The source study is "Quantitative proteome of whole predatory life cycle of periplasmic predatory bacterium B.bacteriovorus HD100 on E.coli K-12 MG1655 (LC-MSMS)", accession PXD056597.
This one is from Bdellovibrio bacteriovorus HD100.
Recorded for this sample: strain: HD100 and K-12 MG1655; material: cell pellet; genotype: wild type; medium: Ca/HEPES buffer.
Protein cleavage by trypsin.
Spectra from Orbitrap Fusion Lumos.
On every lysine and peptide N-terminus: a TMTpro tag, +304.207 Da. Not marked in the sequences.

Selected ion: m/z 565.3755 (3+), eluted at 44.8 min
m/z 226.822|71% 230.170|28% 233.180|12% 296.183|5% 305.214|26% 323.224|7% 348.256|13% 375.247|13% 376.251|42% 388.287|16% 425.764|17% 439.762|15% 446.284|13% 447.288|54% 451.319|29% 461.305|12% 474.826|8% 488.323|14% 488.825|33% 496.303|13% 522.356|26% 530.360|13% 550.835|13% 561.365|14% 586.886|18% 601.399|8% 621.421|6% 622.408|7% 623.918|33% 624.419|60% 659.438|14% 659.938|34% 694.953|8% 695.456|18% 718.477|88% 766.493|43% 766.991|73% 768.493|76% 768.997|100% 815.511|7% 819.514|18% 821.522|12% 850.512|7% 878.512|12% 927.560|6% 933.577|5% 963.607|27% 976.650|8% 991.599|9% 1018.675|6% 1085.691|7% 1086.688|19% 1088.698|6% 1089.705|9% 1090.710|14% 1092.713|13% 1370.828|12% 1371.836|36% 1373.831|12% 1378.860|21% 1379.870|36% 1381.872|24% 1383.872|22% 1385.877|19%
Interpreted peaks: 451.319 is y1; 522.356 is y2; 621.421 is y3; 718.477 is y4; 624.419 is y6^2+; 659.938 is y7^2+; 376.251 is b1; 447.288 is b2; 976.650 is b4; 488.825 is b4^2+; 586.886 is b6^2+; 622.408 is b7^2+; 348.256 is a1; 601.399 is internal APK; 305.214 is tag ion
ID: AAPKPVAK (confidence 90%)
Modifications: only the fixed ones | Formula: C60[13C]21H139N13[15N]6O18 | Monoisotopic mass: 1693.1072 Da | Residues whose order the peaks leave open: P3-K4